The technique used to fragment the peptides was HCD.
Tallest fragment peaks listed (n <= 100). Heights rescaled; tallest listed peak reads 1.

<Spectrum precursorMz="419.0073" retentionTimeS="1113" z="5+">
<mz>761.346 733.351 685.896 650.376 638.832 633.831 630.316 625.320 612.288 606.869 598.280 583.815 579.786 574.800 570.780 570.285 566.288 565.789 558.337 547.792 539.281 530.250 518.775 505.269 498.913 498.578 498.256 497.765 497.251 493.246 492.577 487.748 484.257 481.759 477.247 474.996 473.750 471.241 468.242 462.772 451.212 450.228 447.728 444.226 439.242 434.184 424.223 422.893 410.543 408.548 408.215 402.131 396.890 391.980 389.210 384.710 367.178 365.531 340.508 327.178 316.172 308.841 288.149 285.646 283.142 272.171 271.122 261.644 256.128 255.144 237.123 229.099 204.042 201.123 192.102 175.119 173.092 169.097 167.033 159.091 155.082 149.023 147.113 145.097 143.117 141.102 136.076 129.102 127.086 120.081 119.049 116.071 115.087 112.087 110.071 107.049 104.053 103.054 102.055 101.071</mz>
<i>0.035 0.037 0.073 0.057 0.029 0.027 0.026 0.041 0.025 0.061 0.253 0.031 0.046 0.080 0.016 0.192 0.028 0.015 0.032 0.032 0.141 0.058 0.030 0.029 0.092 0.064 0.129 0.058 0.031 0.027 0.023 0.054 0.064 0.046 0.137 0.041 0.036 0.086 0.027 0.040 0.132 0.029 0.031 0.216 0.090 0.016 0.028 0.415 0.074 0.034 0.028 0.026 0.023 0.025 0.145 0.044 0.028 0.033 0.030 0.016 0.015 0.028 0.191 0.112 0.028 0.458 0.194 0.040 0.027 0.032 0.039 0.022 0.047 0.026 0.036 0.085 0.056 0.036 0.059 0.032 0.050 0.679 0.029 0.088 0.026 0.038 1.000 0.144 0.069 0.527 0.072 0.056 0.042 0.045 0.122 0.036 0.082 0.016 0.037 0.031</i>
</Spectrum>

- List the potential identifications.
  MRYFYTAM[Oxidation]SRPGRGEPR
Estimated probability: 99%

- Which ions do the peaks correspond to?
  y1 (175.119); y2 (272.171); y7 2+ (384.710); y8 3+ (308.841); y11 3+ (410.543); y12 3+ (444.226); y13 3+ (498.578); b2 (288.149); b3 (451.212); b4 (598.280); b5 (761.346); y2-NH3 (255.144); y6-H2O 2+ (327.178); y9-NH3 2+ (497.765); b2-NH3 (271.122); b3-NH3 (434.184); a4 (570.285); a5 (733.351); PG-CO internal (127.086); TA-CO internal (145.097); PG internal (155.082); TA internal (173.092); immonium E (102.055); immonium M (104.053); immonium R-NH3 (112.087); immonium F (120.081); immonium Y (136.076); y13 3+ iso1 (498.913)

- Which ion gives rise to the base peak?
  The signal at m/z 136.076 corresponds to immonium Y, namely the immonium ion of tyrosine.

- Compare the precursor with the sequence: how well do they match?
  Expected m/z 419.0060; deviation +3.0 ppm.